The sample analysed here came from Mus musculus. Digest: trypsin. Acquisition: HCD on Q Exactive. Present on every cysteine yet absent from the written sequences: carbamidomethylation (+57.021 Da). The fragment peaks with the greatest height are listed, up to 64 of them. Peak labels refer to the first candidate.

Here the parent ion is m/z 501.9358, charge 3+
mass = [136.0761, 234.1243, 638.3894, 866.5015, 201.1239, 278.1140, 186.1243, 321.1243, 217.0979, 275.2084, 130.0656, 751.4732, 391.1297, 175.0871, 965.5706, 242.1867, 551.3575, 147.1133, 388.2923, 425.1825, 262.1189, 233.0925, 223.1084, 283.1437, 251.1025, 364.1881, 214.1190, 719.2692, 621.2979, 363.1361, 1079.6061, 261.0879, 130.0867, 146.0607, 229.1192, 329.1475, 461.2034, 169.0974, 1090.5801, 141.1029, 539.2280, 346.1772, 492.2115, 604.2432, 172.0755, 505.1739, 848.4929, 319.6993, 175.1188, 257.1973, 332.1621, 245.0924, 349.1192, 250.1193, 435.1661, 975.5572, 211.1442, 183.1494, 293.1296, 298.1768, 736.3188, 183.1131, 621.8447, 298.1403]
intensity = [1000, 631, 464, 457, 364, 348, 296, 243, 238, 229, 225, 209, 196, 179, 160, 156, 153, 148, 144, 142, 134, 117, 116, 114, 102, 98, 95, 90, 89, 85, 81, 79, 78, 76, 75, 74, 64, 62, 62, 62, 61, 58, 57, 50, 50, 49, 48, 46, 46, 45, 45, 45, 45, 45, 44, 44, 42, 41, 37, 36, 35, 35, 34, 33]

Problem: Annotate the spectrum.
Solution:
y1 +K: 147.1133
y2 +K: 275.2084
y3 +L: 388.2923
y4 +Y: 551.3575
y5 +S: 638.3894
y5(2+): 319.6993
y6 +I: 751.4732
y7 +D: 866.5015
y8 +V: 965.5706
y9 +N: 1079.6061
y10(2+) +Y: 621.8447
b2 +NF: 262.1189
b3 +Y: 425.1825
b4 +N: 539.2280
y1-NH3: 130.0867
y2-H2O: 257.1973
y7-H2O: 848.4929
b2-NH3: 245.0924
a2: 234.1243
internal IS-H2O: 183.1131
internal NV-CO: 186.1243
internal IS: 201.1239
internal NV: 214.1190
internal SY-CO: 223.1084
internal DI: 229.1192
internal SY-H2O: 233.0925
internal LK: 242.1867
internal YN-CO: 250.1193
internal SY: 251.1025
internal YN: 278.1140
internal NVD: 329.1475
internal ISY-H2O: 346.1772
internal ISY: 364.1881
internal YNVD: 492.2115
immonium Y: 136.0761

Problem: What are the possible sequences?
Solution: NFYNVDISYLKK
Probability: 99%